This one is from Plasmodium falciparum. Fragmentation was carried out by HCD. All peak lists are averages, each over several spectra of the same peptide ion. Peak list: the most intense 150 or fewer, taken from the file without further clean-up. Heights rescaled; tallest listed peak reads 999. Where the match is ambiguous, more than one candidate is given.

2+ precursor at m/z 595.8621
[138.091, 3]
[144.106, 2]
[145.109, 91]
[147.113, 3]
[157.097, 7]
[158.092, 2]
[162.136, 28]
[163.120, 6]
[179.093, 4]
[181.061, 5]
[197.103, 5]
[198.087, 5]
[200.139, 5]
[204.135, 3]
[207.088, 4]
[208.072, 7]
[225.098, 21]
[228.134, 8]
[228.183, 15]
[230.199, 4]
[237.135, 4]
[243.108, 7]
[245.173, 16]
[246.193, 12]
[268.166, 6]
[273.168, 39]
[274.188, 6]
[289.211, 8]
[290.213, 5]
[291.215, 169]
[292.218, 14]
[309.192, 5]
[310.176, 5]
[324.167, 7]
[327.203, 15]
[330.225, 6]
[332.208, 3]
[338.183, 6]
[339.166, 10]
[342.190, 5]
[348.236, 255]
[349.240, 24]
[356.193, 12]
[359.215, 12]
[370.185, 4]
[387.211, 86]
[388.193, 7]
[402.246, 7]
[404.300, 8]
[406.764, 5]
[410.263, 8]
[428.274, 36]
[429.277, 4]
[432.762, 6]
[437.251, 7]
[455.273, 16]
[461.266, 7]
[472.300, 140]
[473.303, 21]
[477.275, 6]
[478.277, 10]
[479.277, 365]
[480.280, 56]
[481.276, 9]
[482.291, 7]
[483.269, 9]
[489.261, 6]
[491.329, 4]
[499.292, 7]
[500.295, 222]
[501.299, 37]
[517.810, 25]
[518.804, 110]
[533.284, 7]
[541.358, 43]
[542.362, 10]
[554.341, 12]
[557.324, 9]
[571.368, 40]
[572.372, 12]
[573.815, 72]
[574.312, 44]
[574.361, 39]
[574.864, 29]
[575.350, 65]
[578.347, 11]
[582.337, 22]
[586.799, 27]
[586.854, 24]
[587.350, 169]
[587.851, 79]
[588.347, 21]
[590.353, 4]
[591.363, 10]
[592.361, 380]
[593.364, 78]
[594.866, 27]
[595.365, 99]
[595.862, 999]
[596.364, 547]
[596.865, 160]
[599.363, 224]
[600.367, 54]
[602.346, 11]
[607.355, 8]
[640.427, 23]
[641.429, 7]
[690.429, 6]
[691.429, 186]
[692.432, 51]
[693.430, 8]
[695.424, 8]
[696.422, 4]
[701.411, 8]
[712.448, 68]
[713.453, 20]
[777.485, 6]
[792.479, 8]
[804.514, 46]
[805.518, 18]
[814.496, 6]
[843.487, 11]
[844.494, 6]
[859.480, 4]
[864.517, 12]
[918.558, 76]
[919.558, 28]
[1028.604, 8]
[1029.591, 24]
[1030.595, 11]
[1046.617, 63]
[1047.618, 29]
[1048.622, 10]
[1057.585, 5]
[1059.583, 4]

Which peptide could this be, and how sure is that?
(itraq4)-QNLVIMGK(itraq4) (confidence 0.99)

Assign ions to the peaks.
tag ion (145.11), internal-NL-28 (200.14), internal-NL (228.13), a1 (245.17), b1 (273.17), y1-17 (274.19), y1 (291.22), y1+i (292.22), internal-NLV (327.20), y2-18 (330.23), y2 (348.24), y2+i (349.24), a2 (359.22), b2-17 (370.19), b2 (387.21), y3-18 (461.27), a3 (472.30), a3+i (473.30), y3 (479.28), y3+i (480.28), y3+2i (481.28), b3-17 (483.27), b3 (500.30), b3+i (501.30), a4 (571.37), a4+i (572.37), b4-17 (582.34), precursor-18^2 (586.85), precursor-17^2 (587.35), precursor-17^2+i (587.85), precursor-17^2+2i (588.35), y4 (592.36), y4+i (593.36), precursor^2 (595.86), precursor^2+i (596.36), precursor^2+2i (596.87), b4 (599.36), b4+i (600.37), y5 (691.43), y5+i (692.43), y5+2i (693.43), b5-17 (695.42), b5-17+i (696.42), b5 (712.45), b5+i (713.45), y6 (804.51), y6+i (805.52), b6 (843.49), b6+i (844.49), y7 (918.56), y7+i (919.56)

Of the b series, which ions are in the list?
b1, b2, b3, b4, b5 and b6.

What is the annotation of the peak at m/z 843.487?
The peak at m/z 843.487 is assigned to b6, which represents the first 6 residues (QNLVIM), charge 1+.

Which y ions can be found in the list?
y1, y2, y3, y4, y5, y6 and y7.